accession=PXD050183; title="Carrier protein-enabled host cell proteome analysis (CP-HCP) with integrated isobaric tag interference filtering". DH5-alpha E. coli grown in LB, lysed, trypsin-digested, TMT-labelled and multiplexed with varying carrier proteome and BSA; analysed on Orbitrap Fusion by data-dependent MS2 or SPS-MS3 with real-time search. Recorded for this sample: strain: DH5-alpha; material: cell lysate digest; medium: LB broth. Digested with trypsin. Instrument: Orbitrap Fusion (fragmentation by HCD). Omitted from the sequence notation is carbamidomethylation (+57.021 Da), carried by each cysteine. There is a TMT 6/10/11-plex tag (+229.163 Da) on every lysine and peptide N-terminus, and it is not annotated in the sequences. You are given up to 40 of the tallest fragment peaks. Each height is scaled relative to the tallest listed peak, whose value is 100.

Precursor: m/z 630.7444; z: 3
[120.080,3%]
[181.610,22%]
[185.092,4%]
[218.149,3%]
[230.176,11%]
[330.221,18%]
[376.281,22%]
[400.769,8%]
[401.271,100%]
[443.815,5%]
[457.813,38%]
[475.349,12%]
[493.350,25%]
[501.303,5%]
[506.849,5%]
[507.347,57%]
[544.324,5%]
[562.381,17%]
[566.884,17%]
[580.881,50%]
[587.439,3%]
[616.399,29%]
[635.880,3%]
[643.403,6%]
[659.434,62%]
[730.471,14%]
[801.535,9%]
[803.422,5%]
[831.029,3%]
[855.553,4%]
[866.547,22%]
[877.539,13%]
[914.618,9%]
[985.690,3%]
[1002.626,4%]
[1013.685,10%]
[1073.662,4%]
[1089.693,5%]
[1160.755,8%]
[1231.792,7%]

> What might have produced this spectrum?
KVDLVFAPSVK
Confidence: confident

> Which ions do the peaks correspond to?
401.271 → b3^2
659.434 → y4
507.347 → b5^2
580.881 → b6^2
457.813 → b4^2
616.399 → b7^2
376.281 → y1
330.221 → y4^2
562.381 → y3
730.471 → y5
877.539 → y6
475.349 → y2
1013.685 → b5
914.618 → b4
801.535 → b3
1160.755 → b6
1231.792 → b7
643.403 → y10-18^2
1089.693 → y8
587.439 → b1
120.080 → immonium F
985.690 → a5

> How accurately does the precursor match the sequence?
The error is +8.2 ppm relative to the theoretical m/z of 630.7392.

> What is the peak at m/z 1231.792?
The peak at m/z 1231.792 belongs to b7, i.e. the first 7 residues (KVDLVFA), charge 1+.